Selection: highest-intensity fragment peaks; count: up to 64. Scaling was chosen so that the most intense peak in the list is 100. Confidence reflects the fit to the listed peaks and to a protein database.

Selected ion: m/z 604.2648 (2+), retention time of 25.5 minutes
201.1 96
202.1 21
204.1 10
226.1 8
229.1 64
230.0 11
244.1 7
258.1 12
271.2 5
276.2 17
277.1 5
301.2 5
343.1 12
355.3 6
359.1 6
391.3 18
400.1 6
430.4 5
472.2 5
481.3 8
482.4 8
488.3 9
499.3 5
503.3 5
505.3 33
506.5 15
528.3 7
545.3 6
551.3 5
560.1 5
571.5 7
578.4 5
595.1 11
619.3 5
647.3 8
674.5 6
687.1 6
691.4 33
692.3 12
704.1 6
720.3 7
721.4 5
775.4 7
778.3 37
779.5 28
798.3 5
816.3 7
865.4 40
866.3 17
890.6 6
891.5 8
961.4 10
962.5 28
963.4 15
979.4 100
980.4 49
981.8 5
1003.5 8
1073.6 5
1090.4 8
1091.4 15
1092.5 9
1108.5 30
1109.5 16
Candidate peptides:
* VENSSWNDEK, probability 99%
Modifications: none | Molecular formula: C50H74N14O21 | Calculated mass: 1206.5153 Da | Precursor error: -0.2 ppm | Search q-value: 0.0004 | Precursor neutral mass: 1206.515 Da | Cleavage: one end was not made by the enzyme | Order taken from the database: E9-K10
Ion assignments: 979.4 y8+ | 201.1 a2+ | 229.1 b2+ | 980.4 y8+ isotope | 865.4 y7+ | 778.3 y6+ | 691.4 y5+ | 505.3 y4+ | 1108.5 y9+ | 962.5 y8-NH3+ | 391.3 y3+ | 276.2 y2+ | 866.3 y7+ isotope | 1109.5 y9+ isotope | 963.4 y8-NH3+ isotope | 1091.4 y9-NH3+ | 692.3 y5+ isotope | 343.1 b3+ | 258.1 y2-H2O+ | 961.4 y8-H2O+ | 488.3 y4-NH3+ | 1092.5 y9-NH3+ isotope | 1090.4 y9-H2O+ | 499.3 b5-H2O+ | 430.4 b4+

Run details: Sample species: Arabidopsis thaliana. Sample conditions: genotype: DCS6 overexpression (YFP tag); treatment: immunoprecipitation bait DCS6 (YFP tag). Protease: trypsin. Acquired on Orbitrap Fusion with HCD. The fragment scans are low resolution (about ±0.5 m/z).